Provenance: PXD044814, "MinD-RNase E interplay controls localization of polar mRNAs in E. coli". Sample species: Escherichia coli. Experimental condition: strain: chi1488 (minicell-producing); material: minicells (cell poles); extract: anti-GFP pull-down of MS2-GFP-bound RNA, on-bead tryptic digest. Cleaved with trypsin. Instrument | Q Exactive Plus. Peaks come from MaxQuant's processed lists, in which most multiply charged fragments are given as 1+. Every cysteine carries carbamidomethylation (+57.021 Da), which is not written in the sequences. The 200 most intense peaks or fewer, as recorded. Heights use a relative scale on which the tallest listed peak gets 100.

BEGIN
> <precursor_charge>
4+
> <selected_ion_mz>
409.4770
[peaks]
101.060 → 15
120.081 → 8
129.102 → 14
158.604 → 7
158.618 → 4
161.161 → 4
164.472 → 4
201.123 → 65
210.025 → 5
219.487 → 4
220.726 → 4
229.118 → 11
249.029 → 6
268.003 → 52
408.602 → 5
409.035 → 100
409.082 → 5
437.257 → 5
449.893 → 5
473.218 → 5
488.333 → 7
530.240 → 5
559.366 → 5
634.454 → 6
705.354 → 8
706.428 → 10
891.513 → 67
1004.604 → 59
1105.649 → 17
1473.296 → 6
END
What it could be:
#1 DLSDVTLGQFAGKRK (confident, 99%)
Modified residues: none
Share of listed intensity explained: 52%
Bonds covered: 7 of 14
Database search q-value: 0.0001
From protein: Thiol peroxidase (tpx, P0A864)
Protein's organism: Escherichia coli
Precursor neutral mass: 1633.879 Da
Annotation:
| m/z | ion |
|---|---|
| 488.333 | y4 |
| 559.366 | y5 |
| 706.428 | y6 |
| 891.513 | y8 |
| 1004.604 | y9 |
| 1105.649 | y10 |
| 229.118 | b2 |
| 530.240 | b5 |
| 129.102 | y1-H2O |
| 201.123 | a2 |
| 120.081 | imm(F) |